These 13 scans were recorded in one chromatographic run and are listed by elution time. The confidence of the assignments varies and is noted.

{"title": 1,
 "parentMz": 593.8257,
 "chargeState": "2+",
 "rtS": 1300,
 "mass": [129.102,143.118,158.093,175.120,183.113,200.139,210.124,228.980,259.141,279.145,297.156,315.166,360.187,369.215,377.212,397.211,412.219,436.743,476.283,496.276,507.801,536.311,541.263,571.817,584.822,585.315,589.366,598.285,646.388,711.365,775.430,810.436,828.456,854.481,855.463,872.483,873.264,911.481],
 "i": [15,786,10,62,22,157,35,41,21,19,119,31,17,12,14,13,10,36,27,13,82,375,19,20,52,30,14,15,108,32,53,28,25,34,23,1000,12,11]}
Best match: unidentified
Measured neutral mass: 1185.637 Da

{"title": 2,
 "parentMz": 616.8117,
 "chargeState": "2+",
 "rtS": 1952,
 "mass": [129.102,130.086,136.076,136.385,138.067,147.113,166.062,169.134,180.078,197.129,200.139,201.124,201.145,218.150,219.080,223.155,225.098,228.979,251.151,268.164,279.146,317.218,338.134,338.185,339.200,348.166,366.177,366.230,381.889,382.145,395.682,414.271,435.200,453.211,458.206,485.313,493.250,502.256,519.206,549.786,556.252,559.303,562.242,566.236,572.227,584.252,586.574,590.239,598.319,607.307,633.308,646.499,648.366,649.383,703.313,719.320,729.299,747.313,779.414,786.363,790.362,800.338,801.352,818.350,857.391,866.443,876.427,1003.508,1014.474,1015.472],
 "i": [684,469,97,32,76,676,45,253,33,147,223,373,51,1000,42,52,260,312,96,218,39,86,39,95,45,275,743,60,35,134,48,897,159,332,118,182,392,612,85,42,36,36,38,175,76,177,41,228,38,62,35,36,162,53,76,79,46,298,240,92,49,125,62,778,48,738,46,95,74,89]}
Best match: DLHSMYAPVAK via the M+1 peak
Reliability: very high, 99%
Share of listed intensity explained: 87%
Measured neutral mass: 1231.609 Da (M+1 peak)
Peak labels: y1-H2O = 129.102, y1-NH3 = 130.086, Imm-Y = 136.076, y1 = 147.113, internal PV-CO = 169.134, internal PV = 197.129, y2-H2O = 200.139, a2 = 201.124, y2-H2O isotope = 201.145, y2 = 218.150, internal SM = 219.080, internal LH-CO = 223.155, internal HS = 225.098, internal LH = 251.151, internal APV = 268.164, y3 = 317.218, a3 = 338.185, b3-H2O = 348.166, b3 = 366.177, internal SMY = 382.145, y4 = 414.271, b4-H2O = 435.200, b4 = 453.211, b8++ = 458.206, y5 = 485.313, y9-H2O++ = 493.250, y9++ = 502.256, internal HSMY = 519.206, a5 = 556.252, b5-H2O = 566.236, b5 = 584.252, parent-H2O++ = 607.307, y6 = 648.366, a6 = 719.320, b6-H2O = 729.299, b6 = 747.313, y7 = 779.414, b7-H2O = 800.338, b7 = 818.350, y8 = 866.443, y9 = 1003.508, b9 = 1014.474, b9 isotope = 1015.472

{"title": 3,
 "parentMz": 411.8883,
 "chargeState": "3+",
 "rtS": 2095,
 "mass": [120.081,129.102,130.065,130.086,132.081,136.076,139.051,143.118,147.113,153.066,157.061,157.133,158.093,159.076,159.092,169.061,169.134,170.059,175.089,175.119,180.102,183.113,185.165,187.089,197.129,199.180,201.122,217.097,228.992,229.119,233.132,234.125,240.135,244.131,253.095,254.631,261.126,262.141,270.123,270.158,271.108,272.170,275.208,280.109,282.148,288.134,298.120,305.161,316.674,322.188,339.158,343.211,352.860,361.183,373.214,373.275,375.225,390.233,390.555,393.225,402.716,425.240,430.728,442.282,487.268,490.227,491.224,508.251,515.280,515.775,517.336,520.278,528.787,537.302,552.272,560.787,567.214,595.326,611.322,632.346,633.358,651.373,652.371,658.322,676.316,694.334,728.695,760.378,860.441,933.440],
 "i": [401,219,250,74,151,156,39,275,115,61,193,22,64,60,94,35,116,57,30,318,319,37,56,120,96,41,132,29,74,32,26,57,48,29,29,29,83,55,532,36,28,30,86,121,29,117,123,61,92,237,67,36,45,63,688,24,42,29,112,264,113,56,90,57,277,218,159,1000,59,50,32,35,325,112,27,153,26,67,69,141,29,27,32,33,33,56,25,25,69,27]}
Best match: LM[+15.9949]LDLK[+14.0157]EGER
Reliability: high, 90%
Share of listed intensity explained: 27%
Measured neutral mass: 1232.643 Da
Peak labels: y1-NH3 = 158.093, y1 = 175.119, b2-CH4SO = 197.129, a2 = 233.132, b2 = 261.126, y5++ = 316.674, y3 = 361.183, y6++ = 373.214, parent-CH4SO+++ = 390.555, b4-CH4SO = 425.240, y7++ = 430.728, y8++ = 487.268, y4 = 490.227, y9-CH4SO++ = 528.787, y9-NH3++ = 552.272, y9++ = 560.787, y7 = 860.441

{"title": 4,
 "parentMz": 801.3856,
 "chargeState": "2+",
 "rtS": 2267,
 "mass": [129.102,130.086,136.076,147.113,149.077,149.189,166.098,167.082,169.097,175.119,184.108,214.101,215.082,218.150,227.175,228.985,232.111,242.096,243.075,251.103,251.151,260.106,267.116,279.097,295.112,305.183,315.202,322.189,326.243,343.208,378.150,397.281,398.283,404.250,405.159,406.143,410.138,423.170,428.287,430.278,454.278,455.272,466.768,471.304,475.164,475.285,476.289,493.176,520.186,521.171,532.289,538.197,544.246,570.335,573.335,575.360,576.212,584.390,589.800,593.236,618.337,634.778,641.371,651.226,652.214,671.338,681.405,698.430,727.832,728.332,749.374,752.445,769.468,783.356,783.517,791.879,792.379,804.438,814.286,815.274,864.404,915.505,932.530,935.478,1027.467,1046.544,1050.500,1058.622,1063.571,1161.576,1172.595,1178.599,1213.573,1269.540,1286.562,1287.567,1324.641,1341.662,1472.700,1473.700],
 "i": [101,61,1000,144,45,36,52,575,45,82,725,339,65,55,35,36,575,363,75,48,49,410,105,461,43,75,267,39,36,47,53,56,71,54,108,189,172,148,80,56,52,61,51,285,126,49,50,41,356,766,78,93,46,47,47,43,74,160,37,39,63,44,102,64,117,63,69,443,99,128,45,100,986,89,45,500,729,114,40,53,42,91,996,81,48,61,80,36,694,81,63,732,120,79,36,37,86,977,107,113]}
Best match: QMYDMYANLRPAK via the M+1 peak
Reliability: moderate, 65%
Runners-up: QMYDMYANIRPAK via the M+1 peak (very low, 35%)
Measured neutral mass: 1600.757 Da (M+1 peak)
Peak labels, taking the likeliest candidate: y1-H2O = 129.102, y1-NH3 = 130.086, Imm-Y = 136.076, y1 = 147.113, internal PA = 169.097, y2 = 218.150, a2 = 232.111, b2-H2O = 242.096, internal YD-CO = 251.103, b2 = 260.106, internal MY-CO = 267.116, internal YD = 279.097, internal MY = 295.112, y3 = 315.202, b3-H2O = 405.159, b3-NH3 = 406.143, internal MYD = 410.138, b3 = 423.170, y4-NH3 = 454.278, internal ANLR = 455.272, y8++ = 466.768, y4 = 471.304, b4-H2O = 520.186, b4-NH3 = 521.171, y9++ = 532.289, b4 = 538.197, y5 = 584.390, y10++ = 589.800, b10-H2O++ = 634.778, b5-H2O = 651.226, b5-NH3 = 652.214, y11++ = 671.338, y6-NH3 = 681.405, y6 = 698.430, b12++ = 727.832, b12++ isotope = 728.332, y7-NH3 = 752.445, y7 = 769.468, parent-H2O++ = 791.879, parent-H2O++ isotope = 792.379, b6-H2O = 814.286, b6-NH3 = 815.274, y8-NH3 = 915.505, y8 = 932.530, y9-NH3 = 1046.544, y9 = 1063.571, y10-NH3 = 1161.576, y10 = 1178.599, b10-NH3 = 1269.540, b10 = 1286.562, b10 isotope = 1287.567, y11-NH3 = 1324.641, y11 = 1341.662, y12 = 1472.700, y12 isotope = 1473.700

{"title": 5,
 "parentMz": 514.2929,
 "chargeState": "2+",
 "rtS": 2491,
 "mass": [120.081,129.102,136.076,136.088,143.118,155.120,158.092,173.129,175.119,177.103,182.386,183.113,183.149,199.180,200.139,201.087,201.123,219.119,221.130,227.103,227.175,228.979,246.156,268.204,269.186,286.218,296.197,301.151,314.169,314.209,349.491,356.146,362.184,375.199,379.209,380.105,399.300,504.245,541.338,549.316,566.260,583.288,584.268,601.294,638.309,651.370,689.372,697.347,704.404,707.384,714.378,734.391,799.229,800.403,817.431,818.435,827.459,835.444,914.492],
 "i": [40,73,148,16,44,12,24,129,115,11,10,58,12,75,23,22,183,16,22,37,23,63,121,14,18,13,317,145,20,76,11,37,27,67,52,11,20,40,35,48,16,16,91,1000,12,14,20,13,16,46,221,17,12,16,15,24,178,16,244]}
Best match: no reliable match
Measured neutral mass: 1026.571 Da

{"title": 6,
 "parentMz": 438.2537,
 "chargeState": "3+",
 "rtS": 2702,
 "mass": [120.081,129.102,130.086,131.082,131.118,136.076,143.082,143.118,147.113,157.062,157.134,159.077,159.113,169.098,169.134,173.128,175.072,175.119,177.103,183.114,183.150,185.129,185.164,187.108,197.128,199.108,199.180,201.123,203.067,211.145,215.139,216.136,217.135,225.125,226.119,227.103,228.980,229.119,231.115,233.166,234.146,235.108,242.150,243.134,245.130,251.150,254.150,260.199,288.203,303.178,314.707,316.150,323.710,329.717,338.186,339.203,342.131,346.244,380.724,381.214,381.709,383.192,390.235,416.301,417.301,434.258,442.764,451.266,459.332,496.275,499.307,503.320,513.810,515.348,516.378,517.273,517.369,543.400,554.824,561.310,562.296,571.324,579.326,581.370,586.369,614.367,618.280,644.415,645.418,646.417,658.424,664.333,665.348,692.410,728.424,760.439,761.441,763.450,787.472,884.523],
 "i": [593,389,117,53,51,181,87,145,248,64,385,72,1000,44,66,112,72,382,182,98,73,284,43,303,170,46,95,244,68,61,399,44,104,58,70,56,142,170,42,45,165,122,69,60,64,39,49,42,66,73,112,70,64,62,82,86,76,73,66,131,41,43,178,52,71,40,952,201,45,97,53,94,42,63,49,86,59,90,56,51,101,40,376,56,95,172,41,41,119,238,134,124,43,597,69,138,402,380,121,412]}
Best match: SVEIPEDILK[+14.0157]R
Reliability: low, 55%
Runners-up: SVEIPED[+14.0157]ILKR (very low, 20%); something unlisted (very low, 25%)
Measured neutral mass: 1311.739 Da
Peak labels, taking the likeliest candidate: a2 = 159.113, b2-H2O = 169.098, y1 = 175.119, b2 = 187.108, b3 = 316.150, y5++ = 329.717, internal PED = 342.131, y7++ = 442.764, y8++ = 499.307, y4 = 543.400, y9-H2O++ = 554.824, b10-NH3++ = 561.310, y5 = 658.424, y6 = 787.472, y7 = 884.523

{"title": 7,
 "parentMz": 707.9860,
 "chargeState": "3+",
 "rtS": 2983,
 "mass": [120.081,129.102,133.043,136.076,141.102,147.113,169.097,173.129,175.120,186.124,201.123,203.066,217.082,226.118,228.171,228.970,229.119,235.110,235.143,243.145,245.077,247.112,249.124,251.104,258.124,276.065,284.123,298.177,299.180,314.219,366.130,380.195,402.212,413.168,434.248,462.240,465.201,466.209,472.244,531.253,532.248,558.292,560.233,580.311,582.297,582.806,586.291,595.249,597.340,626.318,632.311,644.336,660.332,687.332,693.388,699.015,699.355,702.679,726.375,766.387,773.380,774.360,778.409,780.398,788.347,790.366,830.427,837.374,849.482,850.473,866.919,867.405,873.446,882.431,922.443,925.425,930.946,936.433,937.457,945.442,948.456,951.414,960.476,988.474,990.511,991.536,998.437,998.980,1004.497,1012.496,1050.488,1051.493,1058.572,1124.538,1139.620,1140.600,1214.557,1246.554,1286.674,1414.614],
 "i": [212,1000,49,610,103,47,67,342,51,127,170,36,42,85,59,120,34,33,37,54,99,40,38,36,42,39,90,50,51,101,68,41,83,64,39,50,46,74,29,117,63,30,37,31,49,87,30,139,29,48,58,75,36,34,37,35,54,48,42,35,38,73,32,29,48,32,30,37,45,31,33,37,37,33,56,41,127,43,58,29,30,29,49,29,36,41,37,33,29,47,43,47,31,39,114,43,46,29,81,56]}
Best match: SILEHLGVC[+57.0215]DC[+57.0215]EIEGSM[+15.9949]R via the M+1 peak
Reliability: high, 90%
Share of listed intensity explained: 18%
Measured neutral mass: 2120.936 Da (M+1 peak)
Peak labels: Imm-C(cam) = 133.043, a2 = 173.129, y1 = 175.120, b2 = 201.123, y4-CH4SO = 402.212, y4 = 466.209, y5-CH4SO = 531.253, b5 = 580.311, y5 = 595.249, y6-CH4SO = 644.336, b6 = 693.388, y7-CH4SO = 773.380, y7 = 837.374, b8 = 849.482, b10 = 1124.538

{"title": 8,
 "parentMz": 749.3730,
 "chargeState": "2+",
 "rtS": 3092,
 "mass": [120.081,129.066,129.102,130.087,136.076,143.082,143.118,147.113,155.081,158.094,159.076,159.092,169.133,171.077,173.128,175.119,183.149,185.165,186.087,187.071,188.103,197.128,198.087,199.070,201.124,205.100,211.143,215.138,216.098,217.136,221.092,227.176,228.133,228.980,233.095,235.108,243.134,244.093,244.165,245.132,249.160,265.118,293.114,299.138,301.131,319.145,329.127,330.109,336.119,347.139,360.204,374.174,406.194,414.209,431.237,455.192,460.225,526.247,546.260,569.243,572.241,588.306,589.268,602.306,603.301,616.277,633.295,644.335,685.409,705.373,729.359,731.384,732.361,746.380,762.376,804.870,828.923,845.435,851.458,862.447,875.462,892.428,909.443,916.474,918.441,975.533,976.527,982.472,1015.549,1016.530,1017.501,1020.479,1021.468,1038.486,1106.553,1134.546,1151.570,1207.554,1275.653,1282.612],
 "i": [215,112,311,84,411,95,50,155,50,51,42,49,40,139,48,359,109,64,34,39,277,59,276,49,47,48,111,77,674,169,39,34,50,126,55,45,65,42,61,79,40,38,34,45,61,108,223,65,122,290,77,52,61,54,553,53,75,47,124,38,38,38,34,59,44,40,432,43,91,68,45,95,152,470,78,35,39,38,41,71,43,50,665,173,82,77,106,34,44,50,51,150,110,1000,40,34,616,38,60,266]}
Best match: none found
Measured neutral mass: 1496.731 Da

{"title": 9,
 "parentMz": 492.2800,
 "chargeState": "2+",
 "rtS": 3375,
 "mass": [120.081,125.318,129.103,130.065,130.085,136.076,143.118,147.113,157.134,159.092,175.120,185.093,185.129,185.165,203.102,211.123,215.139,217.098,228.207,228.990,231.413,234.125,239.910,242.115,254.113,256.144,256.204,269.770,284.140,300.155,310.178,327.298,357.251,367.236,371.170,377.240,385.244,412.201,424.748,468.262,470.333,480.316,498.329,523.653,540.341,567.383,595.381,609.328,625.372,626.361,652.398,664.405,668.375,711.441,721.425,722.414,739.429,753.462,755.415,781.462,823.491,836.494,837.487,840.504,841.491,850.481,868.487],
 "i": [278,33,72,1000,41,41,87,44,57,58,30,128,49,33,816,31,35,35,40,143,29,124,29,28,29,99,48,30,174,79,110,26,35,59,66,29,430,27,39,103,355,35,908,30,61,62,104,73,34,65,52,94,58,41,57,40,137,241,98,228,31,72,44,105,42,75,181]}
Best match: K[+14.0157]LEIPWSP
Reliability: high, 85%
Runners-up: something unlisted (very low, 15%)
Share of listed intensity explained: 52%
Measured neutral mass: 982.545 Da
Peak labels: Imm-W = 159.092, y2-H2O = 185.093, y2 = 203.102, a2 = 228.207, internal PW-CO = 256.144, b2 = 256.204, internal PW = 284.140, a3 = 357.251, b3-H2O = 367.236, y3-H2O = 371.170, b3 = 385.244, a4 = 470.333, b4-H2O = 480.316, b4 = 498.329, a5 = 567.383, b5 = 595.381, a6 = 753.462, b6 = 781.462, b7-H2O = 850.481, b7 = 868.487

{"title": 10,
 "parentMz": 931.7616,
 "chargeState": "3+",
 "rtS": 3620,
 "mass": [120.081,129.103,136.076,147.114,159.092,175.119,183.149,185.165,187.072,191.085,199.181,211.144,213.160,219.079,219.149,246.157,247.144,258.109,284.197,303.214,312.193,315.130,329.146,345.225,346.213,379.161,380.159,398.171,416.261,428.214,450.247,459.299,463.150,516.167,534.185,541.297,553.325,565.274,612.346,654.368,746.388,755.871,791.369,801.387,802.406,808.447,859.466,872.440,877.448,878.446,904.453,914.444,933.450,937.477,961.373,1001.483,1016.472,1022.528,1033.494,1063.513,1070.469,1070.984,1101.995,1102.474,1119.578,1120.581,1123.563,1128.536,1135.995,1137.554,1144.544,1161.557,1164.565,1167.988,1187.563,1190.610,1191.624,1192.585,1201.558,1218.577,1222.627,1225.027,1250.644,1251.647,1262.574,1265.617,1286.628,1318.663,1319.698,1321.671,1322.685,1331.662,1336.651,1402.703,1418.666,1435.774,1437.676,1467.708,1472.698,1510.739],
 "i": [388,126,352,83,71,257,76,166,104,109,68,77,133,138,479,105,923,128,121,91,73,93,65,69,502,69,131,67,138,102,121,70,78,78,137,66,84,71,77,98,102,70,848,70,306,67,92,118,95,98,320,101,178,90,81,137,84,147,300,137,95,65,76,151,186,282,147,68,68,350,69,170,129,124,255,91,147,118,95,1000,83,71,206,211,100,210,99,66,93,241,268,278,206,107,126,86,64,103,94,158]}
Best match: VFVIMGDGEQDEGEVWEAM[+15.9949]THAVAR via the M+1 peak
Reliability: high, 90%
Runners-up: VFVIMGDGEQ[+0.9840]DEGEVWEAM[+15.9949]THAVAR (very low, 5%)
Share of listed intensity explained: 27%
Measured neutral mass: 2792.263 Da (M+1 peak)
Peak labels, taking the likeliest candidate: Imm-F = 120.081, Imm-W = 159.092, y1 = 175.119, a2 = 219.149, y2 = 246.157, b2 = 247.144, internal GEQ = 315.130, y3 = 345.225, b3 = 346.213, y4 = 416.261, y8-NH3++ = 428.214, b4 = 459.299, y5 = 553.325, y6 = 654.368, y8-CH4SO = 808.447, y8 = 872.440, y9 = 1001.483, y10-CH4SO = 1123.563, y10 = 1187.563, y11-CH4SO = 1222.627, y11 = 1286.628, y13 = 1472.698

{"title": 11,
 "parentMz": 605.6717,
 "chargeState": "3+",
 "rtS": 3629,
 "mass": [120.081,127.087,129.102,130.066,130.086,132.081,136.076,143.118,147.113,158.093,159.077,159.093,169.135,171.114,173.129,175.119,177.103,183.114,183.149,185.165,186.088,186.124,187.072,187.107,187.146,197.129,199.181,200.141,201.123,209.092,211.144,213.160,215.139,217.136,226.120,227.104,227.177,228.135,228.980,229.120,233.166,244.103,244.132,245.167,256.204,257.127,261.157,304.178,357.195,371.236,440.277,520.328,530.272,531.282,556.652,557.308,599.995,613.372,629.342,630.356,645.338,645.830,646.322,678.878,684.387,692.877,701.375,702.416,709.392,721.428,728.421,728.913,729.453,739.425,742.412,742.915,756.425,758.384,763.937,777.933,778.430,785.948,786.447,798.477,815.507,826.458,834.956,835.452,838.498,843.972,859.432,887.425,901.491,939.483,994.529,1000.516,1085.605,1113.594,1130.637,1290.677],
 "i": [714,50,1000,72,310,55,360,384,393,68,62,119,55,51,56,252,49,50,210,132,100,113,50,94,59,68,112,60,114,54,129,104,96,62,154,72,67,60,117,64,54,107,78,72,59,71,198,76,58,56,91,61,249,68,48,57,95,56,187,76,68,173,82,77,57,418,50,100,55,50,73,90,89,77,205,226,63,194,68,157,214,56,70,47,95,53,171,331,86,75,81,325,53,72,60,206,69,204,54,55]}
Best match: RFPEVEE[+14.0157]VLKEIANK
Reliability: low, 40%
Runners-up: something unlisted (low, 60%)
Measured neutral mass: 1813.993 Da
Peak labels: Imm-F = 120.081, y1-H2O = 129.102, y1-NH3 = 130.086, y1 = 147.113, y2-NH3 = 244.132, b4-NH3++ = 257.127, y2 = 261.157, b2 = 304.178, b4 = 530.272, b9++ = 557.308, parent-NH3+++ = 599.995, b5 = 629.342, y6 = 702.416, b12++ = 742.412, b12++ isotope = 742.915, y13++ = 756.425, b6 = 758.384, b13++ = 777.933, b13++ isotope = 778.430, y7-NH3 = 798.477, y7 = 815.507, b14++ = 834.956, b14++ isotope = 835.452, b8 = 1000.516, a9 = 1085.605, b9 = 1113.594

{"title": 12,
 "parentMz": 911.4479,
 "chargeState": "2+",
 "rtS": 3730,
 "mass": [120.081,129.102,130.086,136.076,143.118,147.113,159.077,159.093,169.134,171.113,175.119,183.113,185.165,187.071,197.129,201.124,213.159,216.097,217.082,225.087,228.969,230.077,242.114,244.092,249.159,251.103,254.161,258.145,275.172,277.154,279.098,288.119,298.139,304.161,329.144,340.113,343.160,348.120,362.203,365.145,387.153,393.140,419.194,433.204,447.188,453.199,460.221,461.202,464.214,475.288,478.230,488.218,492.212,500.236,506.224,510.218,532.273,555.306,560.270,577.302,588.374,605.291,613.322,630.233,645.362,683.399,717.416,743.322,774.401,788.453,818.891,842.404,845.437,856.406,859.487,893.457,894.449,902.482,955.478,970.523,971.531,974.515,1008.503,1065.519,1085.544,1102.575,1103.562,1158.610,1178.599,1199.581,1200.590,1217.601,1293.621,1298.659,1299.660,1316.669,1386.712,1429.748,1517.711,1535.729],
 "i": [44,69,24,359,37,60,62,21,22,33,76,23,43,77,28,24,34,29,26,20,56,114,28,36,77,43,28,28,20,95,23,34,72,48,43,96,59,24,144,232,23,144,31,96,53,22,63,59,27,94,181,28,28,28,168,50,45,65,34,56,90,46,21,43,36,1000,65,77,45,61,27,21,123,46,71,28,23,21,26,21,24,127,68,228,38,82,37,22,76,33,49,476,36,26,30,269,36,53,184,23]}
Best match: unassigned
Measured neutral mass: 1820.881 Da

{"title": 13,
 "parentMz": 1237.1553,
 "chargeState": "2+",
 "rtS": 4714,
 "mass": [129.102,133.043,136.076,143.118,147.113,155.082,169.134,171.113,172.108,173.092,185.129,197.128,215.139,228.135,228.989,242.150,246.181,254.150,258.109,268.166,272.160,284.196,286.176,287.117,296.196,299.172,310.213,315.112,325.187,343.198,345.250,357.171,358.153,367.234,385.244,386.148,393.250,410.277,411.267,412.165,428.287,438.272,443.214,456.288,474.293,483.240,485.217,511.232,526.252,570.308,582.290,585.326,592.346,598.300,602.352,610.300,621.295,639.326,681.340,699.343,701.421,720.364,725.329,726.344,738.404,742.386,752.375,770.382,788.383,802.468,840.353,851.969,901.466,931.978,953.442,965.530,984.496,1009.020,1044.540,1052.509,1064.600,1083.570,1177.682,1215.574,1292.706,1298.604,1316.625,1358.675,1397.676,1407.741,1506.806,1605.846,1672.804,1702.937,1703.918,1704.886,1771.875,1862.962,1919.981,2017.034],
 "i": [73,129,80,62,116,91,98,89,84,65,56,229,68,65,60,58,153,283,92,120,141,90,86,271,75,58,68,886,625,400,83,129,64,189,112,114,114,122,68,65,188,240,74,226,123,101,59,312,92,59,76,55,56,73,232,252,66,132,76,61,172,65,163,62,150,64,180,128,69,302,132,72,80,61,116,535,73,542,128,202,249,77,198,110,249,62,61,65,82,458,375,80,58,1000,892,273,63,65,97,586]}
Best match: LGLTAPGC[+57.0215]PVVDDLVYTVQEVVK via the M+1 peak
Reliability: very high, 99%
Share of listed intensity explained: 65%
Measured neutral mass: 2472.296 Da (M+1 peak)
Peak labels: y1-H2O = 129.102, Imm-C(cam) = 133.043, Imm-Y = 136.076, a2 = 143.118, y1 = 147.113, internal PG = 155.082, internal PV-CO = 169.134, b2 = 171.113, internal TA = 173.092, internal PV = 197.128, internal LT = 215.139, internal VQ = 228.135, y2 = 246.181, internal GLT-H2O = 254.150, internal QE = 258.109, internal LTA-H2O = 268.166, internal GLT = 272.160, b3 = 284.196, internal LTA = 286.176, internal PVV = 296.196, internal PGC[+57.0215] = 315.112, internal GLTA = 343.198, y3 = 345.250, b4-H2O = 367.234, b4 = 385.244, internal APGC[+57.0215] = 386.148, internal PGC[+57.0215]P = 412.165, b5-H2O = 438.272, internal VDDL = 443.214, y4 = 474.293, internal PGC[+57.0215]PV = 511.232, internal PVVDD = 526.252, y5-NH3 = 585.326, b7-H2O = 592.346, y5 = 602.352, internal PGC[+57.0215]PVV = 610.300, y6 = 701.421, b8-H2O = 752.375, b8 = 770.382, y7 = 802.468, y15++ = 851.969, y16++ = 931.978, y8 = 965.530, y18++ = 1009.020, y19++ = 1044.540, y9 = 1064.600, y10 = 1177.682, y11 = 1292.706, y12 = 1407.741, y13 = 1506.806, y15 = 1702.937, y16 = 1862.962, y17 = 1919.981, y18 = 2017.034

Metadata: Conditions of this sample: organism: Metallosphaera javensis; material: whole cells; treatment: none (host monoculture). Digested with trypsin. Peptides were fragmented with HCD and the spectra were recorded on Orbitrap Exploris 480.